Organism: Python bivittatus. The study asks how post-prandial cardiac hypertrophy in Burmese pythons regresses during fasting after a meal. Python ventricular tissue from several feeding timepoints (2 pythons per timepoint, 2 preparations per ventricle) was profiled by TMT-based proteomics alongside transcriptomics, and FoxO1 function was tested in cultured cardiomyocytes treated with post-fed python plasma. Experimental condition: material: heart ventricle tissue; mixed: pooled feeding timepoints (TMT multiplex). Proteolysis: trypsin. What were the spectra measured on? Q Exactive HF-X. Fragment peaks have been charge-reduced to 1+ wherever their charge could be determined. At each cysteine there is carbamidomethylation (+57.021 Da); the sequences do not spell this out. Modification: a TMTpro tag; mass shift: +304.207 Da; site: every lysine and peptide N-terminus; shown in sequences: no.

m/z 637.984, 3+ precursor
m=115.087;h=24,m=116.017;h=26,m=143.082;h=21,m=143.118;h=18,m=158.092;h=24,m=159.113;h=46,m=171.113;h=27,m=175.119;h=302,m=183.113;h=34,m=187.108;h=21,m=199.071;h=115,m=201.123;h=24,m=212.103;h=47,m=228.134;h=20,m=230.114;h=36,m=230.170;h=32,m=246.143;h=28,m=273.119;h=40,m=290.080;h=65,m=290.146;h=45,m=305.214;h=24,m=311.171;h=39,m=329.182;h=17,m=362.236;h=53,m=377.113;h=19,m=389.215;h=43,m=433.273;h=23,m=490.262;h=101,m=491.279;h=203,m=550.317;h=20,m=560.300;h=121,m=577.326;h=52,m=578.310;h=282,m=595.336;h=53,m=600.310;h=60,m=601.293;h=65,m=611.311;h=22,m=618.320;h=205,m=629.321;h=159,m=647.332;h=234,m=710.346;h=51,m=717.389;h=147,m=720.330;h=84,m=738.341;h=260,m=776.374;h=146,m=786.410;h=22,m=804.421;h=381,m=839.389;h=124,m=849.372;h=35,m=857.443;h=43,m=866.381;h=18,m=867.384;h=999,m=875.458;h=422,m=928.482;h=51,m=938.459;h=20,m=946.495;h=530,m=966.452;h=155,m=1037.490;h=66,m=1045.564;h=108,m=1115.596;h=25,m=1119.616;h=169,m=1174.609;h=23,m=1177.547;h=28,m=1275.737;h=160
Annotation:
175.12,y(1) +R
290.15,y(2) +D
389.22,y(3) +V
490.26,y(4) +T
618.32,y(5) +Q
717.39,y(6) +V
804.42,y(7) +S
875.46,y(8) +A
946.50,y(9) +A
1045.56,y(10) +V
1174.61,y(11) +E
362.24,b(1) +G
491.28,b(2) +E
578.31,b(3) +S
738.34,b(4) +C
867.38,b(5) +E
966.45,b(6) +V
1037.49,b(7) +A
158.09,y(1)-NH3
273.12,y(2)-NH3
600.31,y(5)-H2O
601.29,y(5)-NH3
786.41,y(7)-H2O
857.44,y(8)-H2O
928.48,y(9)-H2O
560.30,b(3)-H2O
720.33,b(4)-H2O
849.37,b(5)-H2O
1177.55,b(9)-H2O
550.32,a(3)
710.35,a(4)
839.39,a(5)
938.46,a(6)
115.09,internal-AA-CO
143.08,internal-AA
143.12,internal-VA-CO
159.11,internal-SV-CO
171.11,internal-VA
183.11,internal-TV-H2O
187.11,internal-SV
201.12,internal-TV
212.10,internal-QT-H2O
228.13,internal-VQ
230.11,internal-QT
290.08,internal-CE
311.17,internal-VQT-H2O
329.18,internal-VQT
377.11,internal-ESC
305.21,whole tag
Match: GESCEVAASVQTVDR
Confidence: 99%
PTMs: only the fixed ones | Elemental formula: C71[13C]7H131N21[15N]2O30S | Theoretical neutral mass: 1910.9328 Da | Share of listed intensity explained: 82% | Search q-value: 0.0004 | Precursor neutral mass: 1910.930 Da | Residues whose order the peaks leave open: none